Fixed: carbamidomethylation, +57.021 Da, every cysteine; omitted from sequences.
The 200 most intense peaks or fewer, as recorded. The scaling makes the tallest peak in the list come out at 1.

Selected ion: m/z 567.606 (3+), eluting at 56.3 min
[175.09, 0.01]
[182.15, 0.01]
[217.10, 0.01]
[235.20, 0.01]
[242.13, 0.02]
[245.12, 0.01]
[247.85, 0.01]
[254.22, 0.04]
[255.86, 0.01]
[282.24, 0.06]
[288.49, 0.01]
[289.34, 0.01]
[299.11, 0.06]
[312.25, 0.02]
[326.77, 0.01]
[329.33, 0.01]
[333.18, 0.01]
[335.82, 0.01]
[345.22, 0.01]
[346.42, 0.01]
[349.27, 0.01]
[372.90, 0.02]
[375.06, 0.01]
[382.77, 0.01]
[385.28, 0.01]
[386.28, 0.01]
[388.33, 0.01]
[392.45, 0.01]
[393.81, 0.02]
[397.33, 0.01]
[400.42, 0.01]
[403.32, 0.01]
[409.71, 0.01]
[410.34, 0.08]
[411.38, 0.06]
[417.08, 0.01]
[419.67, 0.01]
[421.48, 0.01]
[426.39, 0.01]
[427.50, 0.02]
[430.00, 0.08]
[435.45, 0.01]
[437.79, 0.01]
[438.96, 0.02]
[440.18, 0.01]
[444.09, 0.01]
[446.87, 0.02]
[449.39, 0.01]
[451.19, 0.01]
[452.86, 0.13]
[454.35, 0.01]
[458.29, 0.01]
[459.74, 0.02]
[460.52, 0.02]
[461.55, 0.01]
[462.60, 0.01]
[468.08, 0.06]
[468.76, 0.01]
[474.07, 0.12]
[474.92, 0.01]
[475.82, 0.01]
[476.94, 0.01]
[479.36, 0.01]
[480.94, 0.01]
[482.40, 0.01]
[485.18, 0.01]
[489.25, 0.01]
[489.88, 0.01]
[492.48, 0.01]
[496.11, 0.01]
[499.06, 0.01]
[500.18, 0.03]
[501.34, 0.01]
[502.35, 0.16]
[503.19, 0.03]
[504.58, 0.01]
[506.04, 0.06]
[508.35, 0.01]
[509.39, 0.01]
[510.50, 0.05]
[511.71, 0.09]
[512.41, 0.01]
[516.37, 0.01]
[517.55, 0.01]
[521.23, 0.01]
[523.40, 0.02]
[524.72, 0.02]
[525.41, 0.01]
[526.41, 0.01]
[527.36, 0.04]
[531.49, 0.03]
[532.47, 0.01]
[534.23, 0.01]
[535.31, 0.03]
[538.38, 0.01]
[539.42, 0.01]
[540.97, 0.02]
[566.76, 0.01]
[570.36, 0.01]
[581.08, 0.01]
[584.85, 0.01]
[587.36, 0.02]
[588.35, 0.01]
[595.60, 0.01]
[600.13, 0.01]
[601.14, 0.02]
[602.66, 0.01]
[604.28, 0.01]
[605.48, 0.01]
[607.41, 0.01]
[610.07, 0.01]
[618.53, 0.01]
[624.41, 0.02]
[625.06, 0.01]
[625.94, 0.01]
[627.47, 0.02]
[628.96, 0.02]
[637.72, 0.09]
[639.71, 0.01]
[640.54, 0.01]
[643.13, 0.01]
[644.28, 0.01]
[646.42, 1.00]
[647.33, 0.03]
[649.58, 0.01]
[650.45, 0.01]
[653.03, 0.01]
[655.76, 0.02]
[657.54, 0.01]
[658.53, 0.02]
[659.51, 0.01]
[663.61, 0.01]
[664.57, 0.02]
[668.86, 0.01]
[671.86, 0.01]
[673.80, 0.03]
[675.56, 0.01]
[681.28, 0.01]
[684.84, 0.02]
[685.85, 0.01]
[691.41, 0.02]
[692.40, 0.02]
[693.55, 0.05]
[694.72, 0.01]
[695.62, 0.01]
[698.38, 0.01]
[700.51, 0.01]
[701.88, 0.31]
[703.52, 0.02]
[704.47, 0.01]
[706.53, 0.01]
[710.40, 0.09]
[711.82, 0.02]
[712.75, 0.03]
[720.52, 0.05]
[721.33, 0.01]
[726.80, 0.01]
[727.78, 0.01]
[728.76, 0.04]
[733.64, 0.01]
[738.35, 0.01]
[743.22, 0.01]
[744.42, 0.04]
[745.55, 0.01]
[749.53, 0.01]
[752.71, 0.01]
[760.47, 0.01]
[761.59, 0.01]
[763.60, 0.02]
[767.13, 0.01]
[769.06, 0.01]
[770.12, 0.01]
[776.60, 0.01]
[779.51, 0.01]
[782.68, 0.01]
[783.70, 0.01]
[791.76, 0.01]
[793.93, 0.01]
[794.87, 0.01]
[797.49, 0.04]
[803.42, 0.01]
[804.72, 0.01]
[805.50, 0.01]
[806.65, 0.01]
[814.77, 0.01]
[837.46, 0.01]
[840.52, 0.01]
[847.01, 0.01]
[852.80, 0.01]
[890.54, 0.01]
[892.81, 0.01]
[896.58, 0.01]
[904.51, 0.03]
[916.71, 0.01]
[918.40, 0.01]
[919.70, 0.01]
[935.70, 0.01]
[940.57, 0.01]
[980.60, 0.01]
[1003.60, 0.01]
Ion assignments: y4 (510.50); y6 (744.42); y7 (904.51); y7 2+ (452.86); y8 2+ (502.35); y11 2+ (710.40); y11 3+ (474.07); y12 3+ (511.71); b3 (282.24); b4 (410.34); b7 (797.49); b10-H2O 2+ (587.36); a3 (254.22); y6 13C (745.55)
Hits: {"(-17.03)-QGLQCQVCSFVVHR": "99%"}
Calculated monoisotopic mass: 1699.7923 Da; Backbone bonds with an ion: 7 of 13; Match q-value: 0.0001; Measured neutral mass: 1699.796 Da

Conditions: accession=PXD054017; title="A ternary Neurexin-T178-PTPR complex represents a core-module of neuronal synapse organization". Species listed for the study: Mus musculus and Rattus norvegicus. Sample details: material: brain membrane fraction; treatment: control IgG affinity purification; method: Orbitrap Elite, CID top10. The peptides result from digestion with trypsin. Fragmentation was done with CID. The fragment scans are low resolution (about ±0.5 m/z).